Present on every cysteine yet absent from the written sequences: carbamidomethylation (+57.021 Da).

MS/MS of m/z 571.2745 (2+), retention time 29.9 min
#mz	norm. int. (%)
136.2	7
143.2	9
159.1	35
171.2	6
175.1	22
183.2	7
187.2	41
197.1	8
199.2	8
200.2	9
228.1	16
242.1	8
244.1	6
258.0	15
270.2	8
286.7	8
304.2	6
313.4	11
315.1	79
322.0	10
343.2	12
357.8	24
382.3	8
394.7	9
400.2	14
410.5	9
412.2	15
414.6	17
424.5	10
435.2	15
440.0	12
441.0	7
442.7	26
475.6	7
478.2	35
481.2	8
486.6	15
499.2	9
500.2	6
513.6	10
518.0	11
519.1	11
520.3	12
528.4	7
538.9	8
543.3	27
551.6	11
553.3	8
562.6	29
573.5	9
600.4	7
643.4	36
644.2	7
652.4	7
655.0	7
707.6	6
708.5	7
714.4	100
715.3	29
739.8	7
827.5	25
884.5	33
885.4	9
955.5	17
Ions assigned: 175.1 = y1, 304.2 = y2, 435.2 = y3, 643.4 = y5, 714.4 = y6, 357.8 = y6(2+), 827.5 = y7, 884.5 = y8, 442.7 = y8(2+), 955.5 = y9, 478.2 = y9(2+), 187.2 = b2, 258.0 = b3, 315.1 = b4, 499.2 = b6, 481.2 = b6-18, 159.1 = a2, 644.2 = y5 iso1, 715.3 = y6 iso1, 885.4 = y8 iso1
Call: DAAGIAAHMER - almost certain
Calculated monoisotopic mass: 1140.5346 Da
Matched intensity: 56%
Cleavages seen: 8 of 10
Residues whose order the peaks leave open: D1-A2, A7-H8

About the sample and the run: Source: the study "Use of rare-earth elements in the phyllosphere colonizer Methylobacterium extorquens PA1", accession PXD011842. Sample organism: Methylorubrum extorquens PA1. The study examines how rare-earth elements such as La3+ regulate methanol dehydrogenases and other proteins in the phyllosphere bacterium Methylobacterium extorquens PA1. Proteomes of bacteria recovered from Arabidopsis thaliana leaves (in planta) were compared with those of bacteria grown on plates, and La3+-regulated proteins were identified in defined media. Sample conditions: strain: PA1; material: bacterial cells; setting: in planta (Arabidopsis thaliana phyllosphere). Protein cleavage by trypsin. Which instrument and fragmentation? Orbitrap Fusion and HCD. Fragment masses are of low resolution, good to about 0.5 m/z.